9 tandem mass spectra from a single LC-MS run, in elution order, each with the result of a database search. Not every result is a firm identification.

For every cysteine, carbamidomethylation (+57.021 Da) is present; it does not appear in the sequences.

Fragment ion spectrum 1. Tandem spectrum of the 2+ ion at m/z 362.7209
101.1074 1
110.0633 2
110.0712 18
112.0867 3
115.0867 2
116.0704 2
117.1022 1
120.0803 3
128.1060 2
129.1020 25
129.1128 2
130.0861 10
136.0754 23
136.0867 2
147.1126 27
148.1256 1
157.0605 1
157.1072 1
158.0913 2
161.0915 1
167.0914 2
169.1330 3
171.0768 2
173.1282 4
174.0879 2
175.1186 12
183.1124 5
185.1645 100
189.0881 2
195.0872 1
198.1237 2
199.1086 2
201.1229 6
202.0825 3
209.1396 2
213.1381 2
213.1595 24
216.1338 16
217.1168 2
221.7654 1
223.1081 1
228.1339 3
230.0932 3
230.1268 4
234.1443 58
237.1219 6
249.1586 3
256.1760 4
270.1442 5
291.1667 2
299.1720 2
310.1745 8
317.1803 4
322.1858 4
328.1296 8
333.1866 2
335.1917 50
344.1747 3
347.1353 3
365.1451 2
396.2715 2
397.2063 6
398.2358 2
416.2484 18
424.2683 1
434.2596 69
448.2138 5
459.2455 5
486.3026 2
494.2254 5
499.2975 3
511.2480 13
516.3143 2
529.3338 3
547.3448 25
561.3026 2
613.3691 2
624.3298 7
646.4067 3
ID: no confident match

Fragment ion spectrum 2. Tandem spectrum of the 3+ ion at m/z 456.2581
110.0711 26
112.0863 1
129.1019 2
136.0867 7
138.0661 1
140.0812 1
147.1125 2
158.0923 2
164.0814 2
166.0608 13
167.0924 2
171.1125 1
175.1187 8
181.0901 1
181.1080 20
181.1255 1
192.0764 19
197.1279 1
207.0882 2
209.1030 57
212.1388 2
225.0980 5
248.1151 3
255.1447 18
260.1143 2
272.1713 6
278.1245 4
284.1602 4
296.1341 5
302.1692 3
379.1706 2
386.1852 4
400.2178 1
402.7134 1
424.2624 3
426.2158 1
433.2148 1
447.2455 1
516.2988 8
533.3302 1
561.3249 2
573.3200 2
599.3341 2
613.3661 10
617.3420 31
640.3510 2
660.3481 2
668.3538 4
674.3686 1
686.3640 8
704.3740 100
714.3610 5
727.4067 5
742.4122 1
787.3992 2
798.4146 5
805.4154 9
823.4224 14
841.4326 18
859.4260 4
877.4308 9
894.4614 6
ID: unknown

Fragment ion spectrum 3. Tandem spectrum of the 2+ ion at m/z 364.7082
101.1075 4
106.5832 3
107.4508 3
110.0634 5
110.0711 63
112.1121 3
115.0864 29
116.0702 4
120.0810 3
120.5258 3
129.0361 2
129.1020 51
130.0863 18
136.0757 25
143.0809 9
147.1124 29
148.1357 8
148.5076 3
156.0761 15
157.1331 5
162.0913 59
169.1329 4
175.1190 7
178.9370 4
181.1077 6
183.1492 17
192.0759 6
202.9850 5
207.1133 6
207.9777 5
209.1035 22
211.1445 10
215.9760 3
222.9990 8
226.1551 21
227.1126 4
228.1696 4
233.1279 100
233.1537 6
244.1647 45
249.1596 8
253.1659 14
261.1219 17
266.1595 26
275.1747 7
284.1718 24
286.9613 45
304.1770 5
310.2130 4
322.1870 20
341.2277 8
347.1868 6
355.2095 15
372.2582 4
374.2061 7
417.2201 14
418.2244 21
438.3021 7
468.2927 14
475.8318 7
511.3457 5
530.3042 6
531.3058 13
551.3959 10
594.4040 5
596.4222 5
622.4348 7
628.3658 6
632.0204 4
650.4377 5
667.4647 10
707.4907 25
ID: unassigned

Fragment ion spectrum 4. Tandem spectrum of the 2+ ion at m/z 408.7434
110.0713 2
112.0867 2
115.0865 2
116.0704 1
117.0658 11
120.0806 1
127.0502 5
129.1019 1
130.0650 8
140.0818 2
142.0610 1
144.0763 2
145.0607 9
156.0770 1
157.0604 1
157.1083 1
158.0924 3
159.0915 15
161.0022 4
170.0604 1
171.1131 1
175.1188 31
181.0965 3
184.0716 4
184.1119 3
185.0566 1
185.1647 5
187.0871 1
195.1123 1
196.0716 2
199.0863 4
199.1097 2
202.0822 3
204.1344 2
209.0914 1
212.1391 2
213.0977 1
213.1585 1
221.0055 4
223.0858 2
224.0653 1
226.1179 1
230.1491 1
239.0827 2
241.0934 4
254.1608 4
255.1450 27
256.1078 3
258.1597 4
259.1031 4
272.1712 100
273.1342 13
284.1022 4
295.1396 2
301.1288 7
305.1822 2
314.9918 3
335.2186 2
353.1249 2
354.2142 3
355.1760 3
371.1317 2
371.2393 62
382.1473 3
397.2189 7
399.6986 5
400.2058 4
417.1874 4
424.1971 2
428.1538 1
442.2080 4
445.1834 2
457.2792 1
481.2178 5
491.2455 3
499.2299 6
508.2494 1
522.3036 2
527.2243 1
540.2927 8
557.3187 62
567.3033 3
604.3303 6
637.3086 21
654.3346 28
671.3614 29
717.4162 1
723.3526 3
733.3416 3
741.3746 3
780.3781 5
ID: unidentified

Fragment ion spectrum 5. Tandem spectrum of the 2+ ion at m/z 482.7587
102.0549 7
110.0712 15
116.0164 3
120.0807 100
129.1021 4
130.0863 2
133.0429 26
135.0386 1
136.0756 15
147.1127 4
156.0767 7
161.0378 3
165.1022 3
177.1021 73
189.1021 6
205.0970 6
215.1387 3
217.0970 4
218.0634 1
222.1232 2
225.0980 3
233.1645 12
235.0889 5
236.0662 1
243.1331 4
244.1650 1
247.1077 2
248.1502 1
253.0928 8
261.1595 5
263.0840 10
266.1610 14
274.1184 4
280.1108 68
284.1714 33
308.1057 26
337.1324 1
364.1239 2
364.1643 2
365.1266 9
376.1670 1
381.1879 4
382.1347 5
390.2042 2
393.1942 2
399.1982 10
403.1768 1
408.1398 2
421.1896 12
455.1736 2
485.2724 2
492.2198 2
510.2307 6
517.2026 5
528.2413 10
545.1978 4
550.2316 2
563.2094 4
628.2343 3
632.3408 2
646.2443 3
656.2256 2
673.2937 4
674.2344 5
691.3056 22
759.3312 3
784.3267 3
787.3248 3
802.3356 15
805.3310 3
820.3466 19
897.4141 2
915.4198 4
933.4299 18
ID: unidentified

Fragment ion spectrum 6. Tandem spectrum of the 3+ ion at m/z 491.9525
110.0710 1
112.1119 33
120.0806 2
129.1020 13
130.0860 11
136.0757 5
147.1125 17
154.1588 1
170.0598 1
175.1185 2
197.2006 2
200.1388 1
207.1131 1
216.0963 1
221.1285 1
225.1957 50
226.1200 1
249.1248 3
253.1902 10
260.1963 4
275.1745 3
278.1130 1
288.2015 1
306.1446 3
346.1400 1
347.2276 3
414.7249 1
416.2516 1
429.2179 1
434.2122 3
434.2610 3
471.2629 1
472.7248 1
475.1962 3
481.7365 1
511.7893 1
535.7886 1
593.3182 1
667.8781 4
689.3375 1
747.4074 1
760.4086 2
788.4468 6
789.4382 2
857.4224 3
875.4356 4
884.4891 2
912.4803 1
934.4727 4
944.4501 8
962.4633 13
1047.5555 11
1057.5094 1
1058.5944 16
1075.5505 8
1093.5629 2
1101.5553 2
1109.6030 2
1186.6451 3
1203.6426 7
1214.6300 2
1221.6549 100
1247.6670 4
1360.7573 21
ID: unidentified

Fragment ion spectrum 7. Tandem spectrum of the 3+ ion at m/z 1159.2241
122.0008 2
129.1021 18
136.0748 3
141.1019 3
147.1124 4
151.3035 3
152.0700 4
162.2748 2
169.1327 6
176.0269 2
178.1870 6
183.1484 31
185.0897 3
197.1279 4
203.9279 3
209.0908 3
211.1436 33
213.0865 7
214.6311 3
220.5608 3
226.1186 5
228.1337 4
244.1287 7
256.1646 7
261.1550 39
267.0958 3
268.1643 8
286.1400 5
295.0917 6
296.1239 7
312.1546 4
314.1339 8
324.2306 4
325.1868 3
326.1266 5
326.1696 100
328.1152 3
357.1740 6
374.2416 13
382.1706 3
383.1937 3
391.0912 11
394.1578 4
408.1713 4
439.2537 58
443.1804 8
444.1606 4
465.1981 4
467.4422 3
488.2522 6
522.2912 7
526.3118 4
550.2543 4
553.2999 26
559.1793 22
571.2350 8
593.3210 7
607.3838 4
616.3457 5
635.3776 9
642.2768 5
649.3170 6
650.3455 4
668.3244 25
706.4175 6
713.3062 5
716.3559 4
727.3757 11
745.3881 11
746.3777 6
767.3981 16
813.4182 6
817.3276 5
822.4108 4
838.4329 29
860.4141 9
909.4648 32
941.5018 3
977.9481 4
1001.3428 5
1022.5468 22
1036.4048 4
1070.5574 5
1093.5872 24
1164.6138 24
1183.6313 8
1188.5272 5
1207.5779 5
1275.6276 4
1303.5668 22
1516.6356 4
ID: no reliable match

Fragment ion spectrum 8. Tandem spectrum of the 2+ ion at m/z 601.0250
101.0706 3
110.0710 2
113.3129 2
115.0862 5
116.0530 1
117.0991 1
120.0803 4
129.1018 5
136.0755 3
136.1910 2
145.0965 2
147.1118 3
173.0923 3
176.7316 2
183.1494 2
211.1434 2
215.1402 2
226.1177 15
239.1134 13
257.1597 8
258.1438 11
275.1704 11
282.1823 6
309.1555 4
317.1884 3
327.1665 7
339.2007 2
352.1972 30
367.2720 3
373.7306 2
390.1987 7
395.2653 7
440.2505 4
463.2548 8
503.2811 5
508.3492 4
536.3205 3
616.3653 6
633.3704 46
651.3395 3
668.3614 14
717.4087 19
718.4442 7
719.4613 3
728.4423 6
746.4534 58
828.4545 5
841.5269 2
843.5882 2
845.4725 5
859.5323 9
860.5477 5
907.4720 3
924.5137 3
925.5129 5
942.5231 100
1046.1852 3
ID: none found

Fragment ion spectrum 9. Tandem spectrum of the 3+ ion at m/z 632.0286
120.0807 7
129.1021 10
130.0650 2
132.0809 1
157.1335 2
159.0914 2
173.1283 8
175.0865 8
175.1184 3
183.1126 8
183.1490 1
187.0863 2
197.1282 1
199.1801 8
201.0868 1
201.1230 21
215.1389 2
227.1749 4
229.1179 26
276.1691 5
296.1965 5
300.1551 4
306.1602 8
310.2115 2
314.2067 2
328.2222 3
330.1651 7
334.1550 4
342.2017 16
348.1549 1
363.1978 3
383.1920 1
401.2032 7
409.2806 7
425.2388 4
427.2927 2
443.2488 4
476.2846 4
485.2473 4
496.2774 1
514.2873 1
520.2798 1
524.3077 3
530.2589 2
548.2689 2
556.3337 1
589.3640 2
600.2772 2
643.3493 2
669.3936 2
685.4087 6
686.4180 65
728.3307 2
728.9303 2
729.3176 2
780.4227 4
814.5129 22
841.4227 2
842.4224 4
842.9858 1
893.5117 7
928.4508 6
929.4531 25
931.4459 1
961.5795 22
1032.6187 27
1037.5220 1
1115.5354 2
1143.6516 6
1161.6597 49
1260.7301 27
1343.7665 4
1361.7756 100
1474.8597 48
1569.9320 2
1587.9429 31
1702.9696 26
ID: no peptide assigned

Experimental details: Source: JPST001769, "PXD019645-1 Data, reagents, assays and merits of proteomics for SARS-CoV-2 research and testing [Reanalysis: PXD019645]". The data also served to build spectral libraries for DIA and PRM assays of SARS-CoV-2 proteins. Protease: trypsin. Which instrument? Orbitrap Fusion Lumos.